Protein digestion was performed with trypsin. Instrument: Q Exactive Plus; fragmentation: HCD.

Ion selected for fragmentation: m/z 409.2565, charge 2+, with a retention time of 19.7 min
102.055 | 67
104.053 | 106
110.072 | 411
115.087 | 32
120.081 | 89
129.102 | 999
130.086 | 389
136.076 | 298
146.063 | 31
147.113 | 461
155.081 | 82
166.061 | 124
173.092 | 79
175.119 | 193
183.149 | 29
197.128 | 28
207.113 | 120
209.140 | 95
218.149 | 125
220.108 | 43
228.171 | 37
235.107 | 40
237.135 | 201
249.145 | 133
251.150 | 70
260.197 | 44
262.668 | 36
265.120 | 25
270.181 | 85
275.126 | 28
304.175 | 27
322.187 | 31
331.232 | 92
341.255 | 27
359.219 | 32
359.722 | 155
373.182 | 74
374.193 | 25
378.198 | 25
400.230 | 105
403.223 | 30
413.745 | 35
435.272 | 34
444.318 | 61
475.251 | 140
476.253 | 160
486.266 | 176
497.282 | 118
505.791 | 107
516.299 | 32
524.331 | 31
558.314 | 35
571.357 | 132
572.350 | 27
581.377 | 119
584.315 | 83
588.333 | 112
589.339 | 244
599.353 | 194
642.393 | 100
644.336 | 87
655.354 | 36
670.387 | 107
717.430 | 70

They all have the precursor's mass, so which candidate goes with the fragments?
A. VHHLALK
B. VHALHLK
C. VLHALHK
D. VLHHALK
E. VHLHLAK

A, i.e. VHHLALK.

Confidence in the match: 99%
Assigned peaks:
129.10  y1-H2O
147.11  y1
110.07  imm H
130.09  y1-NH3
237.14  b2
359.72  y6++
581.38  y5
209.14  a2
331.23  y3
444.32  y4
260.20  y2
558.31  b5
435.27  HLAL internal
322.19  HLA internal
374.19  b3